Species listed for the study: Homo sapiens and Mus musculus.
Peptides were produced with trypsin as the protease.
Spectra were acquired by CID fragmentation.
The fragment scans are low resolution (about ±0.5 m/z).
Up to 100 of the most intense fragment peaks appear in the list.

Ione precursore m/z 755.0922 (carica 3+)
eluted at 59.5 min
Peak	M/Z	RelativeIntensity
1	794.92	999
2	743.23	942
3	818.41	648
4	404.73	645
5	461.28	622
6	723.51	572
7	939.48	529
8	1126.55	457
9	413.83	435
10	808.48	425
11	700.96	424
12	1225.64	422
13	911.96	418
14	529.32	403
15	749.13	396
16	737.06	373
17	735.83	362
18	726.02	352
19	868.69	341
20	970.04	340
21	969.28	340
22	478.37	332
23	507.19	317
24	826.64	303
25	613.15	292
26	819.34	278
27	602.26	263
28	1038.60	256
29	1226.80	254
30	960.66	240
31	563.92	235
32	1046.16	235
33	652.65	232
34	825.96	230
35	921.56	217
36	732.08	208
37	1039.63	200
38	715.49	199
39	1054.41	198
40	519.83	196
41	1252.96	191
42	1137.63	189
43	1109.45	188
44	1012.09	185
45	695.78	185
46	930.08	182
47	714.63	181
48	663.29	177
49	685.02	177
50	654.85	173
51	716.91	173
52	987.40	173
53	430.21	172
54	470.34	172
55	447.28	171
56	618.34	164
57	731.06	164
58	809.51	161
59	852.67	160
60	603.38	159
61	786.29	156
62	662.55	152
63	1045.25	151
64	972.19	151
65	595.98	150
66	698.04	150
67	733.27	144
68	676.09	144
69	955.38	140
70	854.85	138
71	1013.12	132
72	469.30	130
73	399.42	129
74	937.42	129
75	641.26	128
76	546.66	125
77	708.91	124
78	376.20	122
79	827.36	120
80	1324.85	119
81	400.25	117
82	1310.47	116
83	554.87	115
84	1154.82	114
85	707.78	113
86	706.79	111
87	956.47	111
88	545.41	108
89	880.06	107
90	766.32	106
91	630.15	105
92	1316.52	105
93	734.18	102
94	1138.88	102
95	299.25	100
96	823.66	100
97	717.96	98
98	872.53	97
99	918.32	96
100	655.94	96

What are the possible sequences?
- [TMT6plex]-AEVPVTIVVNGHSEGSALVR (very high)

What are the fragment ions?
430.21,b2
478.37,y9++
507.19,y10++
529.32,b3
545.41,y5
563.92,y11++
602.26,y6
654.85,b11++
723.51,b12++
749.13,precursor-H2O+++
808.48,b6-H2O
809.51,b6-H2O isotope
818.41,y8
819.34,y8 isotope
921.56,b7-H2O
939.48,b7 or b17++
955.38,y9
1038.60,b8
1039.63,b8 isotope
1045.25,b19++
1126.55,y11
1137.63,b9
1225.64,y12
1226.80,y12 isotope

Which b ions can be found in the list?
b2, b3, b8, b9, b11, b12 and b19.

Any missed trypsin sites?
None.

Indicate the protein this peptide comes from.
E3 ubiquitin-protein ligase ZNF598 (Znf598, Q80YR4, Mus musculus), residues 623 to 642.